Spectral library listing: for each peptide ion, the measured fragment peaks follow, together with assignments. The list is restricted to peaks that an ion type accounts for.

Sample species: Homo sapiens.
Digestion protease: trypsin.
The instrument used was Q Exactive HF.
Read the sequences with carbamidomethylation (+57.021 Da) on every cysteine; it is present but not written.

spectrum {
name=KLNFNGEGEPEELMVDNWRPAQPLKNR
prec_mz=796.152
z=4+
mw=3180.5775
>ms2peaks
102.056:23% "imm E"; 120.081:8% "imm F"; 175.119:8% "y1"; 187.072:15% "int. GE"; 199.108:24% "int. EP-CO"
215.139:3% "int. EL-CO"; 227.103:49% "int. EP"; 243.135:7% "int. EL"; 338.132:4% "int. EPE-H2O"; 356.145:47% "int. EPE"
356.225:6% "b3"; 469.230:12% "int. PEEL"; 540.328:6% "y9++"; 627.392:14% "y5"; 633.363:15% "y10++"
672.800:6% "b12++"; 674.361:4% "b6"; 681.872:5% "y11-NH3++"; 690.387:57% "y11++"; 731.716:13% "y18+++"
747.901:67% "y12++"; 788.923:5% "y13-NH3++"; 803.400:19% "b7"; 854.446:8% "y14-NH3++"; 862.957:100% "y14++"
910.980:7% "y15-NH3++"; 919.497:51% "y15++"; 923.537:18% "y8"; 961.471:4% "a9"; 971.448:4% "b9-H2O"
972.451:16% "b9-NH3"; 975.511:6% "y16-NH3++"; 984.018:45% "y16++"; 989.473:60% "b9"; 1048.534:19% "y17++"
1049.037:29% "y17++ 13C"; 1088.548:6% "y18-NH3++"; 1097.064:38% "y18++"; 1344.592:5% "b12"; 1345.600:6% "b12 13C"
}
Est. probability: 99%

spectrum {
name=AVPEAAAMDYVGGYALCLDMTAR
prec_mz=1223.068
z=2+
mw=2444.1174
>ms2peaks
143.118:3% "a2"; 175.119:11% "y1"; 199.108:13% "int. PE-CO"; 214.118:4% "int. AAA"; 227.103:47% "int. PE"
246.156:6% "y2"; 298.139:69% "int. PEA"; 347.202:5% "y3"; 369.175:45% "int. PEAA"; 440.212:43% "int. PEAAA"
468.244:9% "b5"; 478.245:41% "y4"; 539.280:10% "b6"; 571.249:13% "int. PEAAAM"; 593.270:11% "y5"
610.319:13% "b7"; 706.351:5% "y6"; 741.356:4% "b8"; 866.381:20% "y7"; 979.466:16% "y8"
1050.506:22% "y9"; 1213.569:11% "y10"; 1270.590:25% "y11"; 1327.613:100% "y12"; 1426.677:32% "y13"
1589.754:25% "y14"; 1704.772:24% "y15"; 1835.818:20% "y16"; 1906.826:14% "y17"; 1977.896:5% "y18"
}
Est. probability: 99%

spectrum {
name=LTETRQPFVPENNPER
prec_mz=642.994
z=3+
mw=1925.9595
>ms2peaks
112.087:1% "imm R-NH3"; 175.119:12% "y1"; 187.145:11% "a2"; 197.128:4% "b2-H2O"; 199.108:7% "int. PE-CO"
215.140:7% "b2"; 217.133:8% "int. PF-CO"; 227.102:8% "int. PE"; 245.127:5% "int. PF"; 341.145:2% "int. PEN"
356.191:2% "b6-H2O++"; 365.196:6% "b6++"; 384.185:6% "y3-NH3"; 401.216:9% "y3"; 413.724:4% "b7++"
419.195:2% "y7-H2O++"; 419.689:2% "y7-NH3++"; 428.202:32% "y7++"; 455.188:4% "int. PENN"; 478.254:4% "b8-H2O++"
487.259:4% "b8++"; 515.256:5% "y4"; 601.329:4% "b5"; 629.300:24% "y5"; 701.398:2% "a6"
729.392:15% "b6"; 758.338:14% "y6"; 792.392:7% "y13++"; 838.368:5% "y7-NH3"; 848.415:2% "y14-NH3++"
855.395:100% "y7"; 856.920:12% "y14++"; 907.448:7% "y15++"; 945.509:10% "a8"; 954.461:8% "y8"
973.511:21% "b8"; 1044.583:18% "a9"; 1072.570:13% "b9"
}
Est. probability: 99%